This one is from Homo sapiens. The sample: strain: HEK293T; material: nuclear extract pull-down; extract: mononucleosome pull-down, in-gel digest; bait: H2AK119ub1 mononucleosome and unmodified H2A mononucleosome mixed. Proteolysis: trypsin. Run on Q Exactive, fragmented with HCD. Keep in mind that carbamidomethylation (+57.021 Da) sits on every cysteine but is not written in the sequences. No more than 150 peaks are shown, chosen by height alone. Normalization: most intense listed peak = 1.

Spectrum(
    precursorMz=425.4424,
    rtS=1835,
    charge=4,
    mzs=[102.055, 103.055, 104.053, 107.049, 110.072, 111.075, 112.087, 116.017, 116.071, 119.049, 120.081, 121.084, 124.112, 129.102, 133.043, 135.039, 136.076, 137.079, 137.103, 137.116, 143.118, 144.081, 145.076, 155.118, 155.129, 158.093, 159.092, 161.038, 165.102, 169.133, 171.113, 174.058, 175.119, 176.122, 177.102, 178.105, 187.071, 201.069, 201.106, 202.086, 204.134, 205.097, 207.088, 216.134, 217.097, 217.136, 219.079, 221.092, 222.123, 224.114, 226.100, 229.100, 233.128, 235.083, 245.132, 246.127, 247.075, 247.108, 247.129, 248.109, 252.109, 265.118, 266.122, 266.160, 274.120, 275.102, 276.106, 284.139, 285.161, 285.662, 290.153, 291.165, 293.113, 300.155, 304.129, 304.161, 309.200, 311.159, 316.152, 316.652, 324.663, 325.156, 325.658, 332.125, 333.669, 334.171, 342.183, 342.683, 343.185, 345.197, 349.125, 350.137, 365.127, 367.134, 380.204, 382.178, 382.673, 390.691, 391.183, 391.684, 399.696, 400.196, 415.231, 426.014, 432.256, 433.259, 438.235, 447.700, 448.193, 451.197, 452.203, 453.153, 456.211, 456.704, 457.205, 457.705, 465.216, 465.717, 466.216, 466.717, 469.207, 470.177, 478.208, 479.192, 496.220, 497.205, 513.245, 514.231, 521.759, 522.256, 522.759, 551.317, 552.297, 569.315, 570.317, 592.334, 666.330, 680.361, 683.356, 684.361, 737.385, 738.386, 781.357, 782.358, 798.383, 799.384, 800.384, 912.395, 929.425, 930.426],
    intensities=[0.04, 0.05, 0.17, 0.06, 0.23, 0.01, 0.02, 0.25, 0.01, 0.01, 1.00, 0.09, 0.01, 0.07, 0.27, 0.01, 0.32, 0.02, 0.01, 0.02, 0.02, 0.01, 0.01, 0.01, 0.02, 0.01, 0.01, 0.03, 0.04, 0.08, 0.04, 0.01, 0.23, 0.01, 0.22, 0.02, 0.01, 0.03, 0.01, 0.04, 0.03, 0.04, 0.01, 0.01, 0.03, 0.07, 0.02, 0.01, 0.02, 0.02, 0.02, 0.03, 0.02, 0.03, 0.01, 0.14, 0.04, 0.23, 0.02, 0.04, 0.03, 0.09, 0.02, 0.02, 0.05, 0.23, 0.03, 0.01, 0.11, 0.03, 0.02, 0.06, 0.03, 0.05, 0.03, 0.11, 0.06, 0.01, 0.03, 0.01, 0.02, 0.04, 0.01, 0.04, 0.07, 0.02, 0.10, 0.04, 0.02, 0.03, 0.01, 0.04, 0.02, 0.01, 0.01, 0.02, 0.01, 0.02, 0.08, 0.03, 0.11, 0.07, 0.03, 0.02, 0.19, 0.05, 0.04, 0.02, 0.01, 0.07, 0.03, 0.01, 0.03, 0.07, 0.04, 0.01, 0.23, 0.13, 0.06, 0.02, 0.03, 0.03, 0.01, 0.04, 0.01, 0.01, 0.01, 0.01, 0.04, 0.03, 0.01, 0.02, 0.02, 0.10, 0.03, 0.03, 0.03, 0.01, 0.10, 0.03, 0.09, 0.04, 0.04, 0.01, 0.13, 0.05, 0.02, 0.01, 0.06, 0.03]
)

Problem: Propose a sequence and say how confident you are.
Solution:
* EYGFCIMDNHKER	90%

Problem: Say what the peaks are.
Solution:
m/z 102.055: a1
m/z 104.053: immonium M
m/z 110.072: immonium H
m/z 111.075: immonium H isotope
m/z 112.087: immonium R-NH3
m/z 120.081: immonium F
m/z 121.084: immonium F isotope
m/z 133.043: immonium C(cam)
m/z 136.076: immonium Y
m/z 137.079: immonium Y isotope
m/z 158.093: y1-NH3
m/z 175.119: y1
m/z 176.122: y1 isotope
m/z 177.102: int GF-CO
m/z 178.105: int GF-CO isotope
m/z 205.097: int GF
m/z 217.136: int IM-CO
m/z 219.079: int MD-CO
m/z 221.092: int YG
m/z 224.114: int NH-CO
m/z 245.132: int IM
m/z 246.127: int CI-CO
m/z 247.075: int MD
m/z 247.129: int CI-CO isotope
m/z 252.109: int NH
m/z 265.118: a2
m/z 266.122: a2 isotope
m/z 266.160: int HK
m/z 274.120: int CI
m/z 275.102: b2-H2O
m/z 276.106: b2-H2O isotope
m/z 285.161: y4 2+
m/z 285.662: y4 2+ isotope
m/z 293.113: b2
m/z 304.161: y2
m/z 332.125: b3-H2O
m/z 333.669: y5-NH3 2+
m/z 334.171: y5-NH3 2+ isotope
m/z 342.183: y5 2+
m/z 342.683: y5 2+ isotope
m/z 343.185: y5 2+ 2nd isotope
m/z 350.137: b3
m/z 365.127: int GFC
m/z 367.134: int DNH
m/z 380.204: int NHK
m/z 390.691: y6-H2O 2+
m/z 391.183: y6-NH3 2+
m/z 391.684: y6-NH3 2+ isotope
m/z 399.696: y6 2+
m/z 400.196: y6 2+ isotope
m/z 415.231: y3-NH3
m/z 432.256: y3
m/z 433.259: y3 isotope
m/z 456.211: y7-H2O 2+
m/z 456.704: y7-NH3 2+
m/z 457.205: y7-NH3 2+ isotope
m/z 457.705: y7-NH3 2+ 2nd isotope
m/z 465.216: y7 2+
m/z 465.717: y7 2+ isotope
m/z 466.216: y7 2+ 2nd isotope
m/z 466.717: y7 2+ 3rd isotope
m/z 469.207: a4
m/z 478.208: int GFCI
m/z 479.192: b4-H2O
m/z 497.205: b4
m/z 513.245: y8-NH3 2+
m/z 521.759: y8 2+
m/z 522.256: y8 2+ isotope
m/z 522.759: y8 2+ 2nd isotope
m/z 569.315: y4
m/z 570.317: y4 isotope
m/z 666.330: y5-NH3
m/z 683.356: y5
m/z 684.361: y5 isotope
m/z 781.357: y6-NH3
m/z 782.358: y6-NH3 isotope
m/z 798.383: y6
m/z 799.384: y6 isotope
m/z 800.384: y6 2nd isotope
m/z 912.395: y7-NH3
m/z 929.425: y7
m/z 930.426: y7 isotope

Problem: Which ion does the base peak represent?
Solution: Ion: immonium F. m/z: 120.081. Corresponds to the immonium ion of phenylalanine.

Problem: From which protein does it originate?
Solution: DNA topoisomerase 1 (TOP1, P11387), residues 337 to 349.

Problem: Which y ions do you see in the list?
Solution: y1, y2, y3, y4, y5, y6, y7 and y8.

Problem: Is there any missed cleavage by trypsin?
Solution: 1, namely after K11.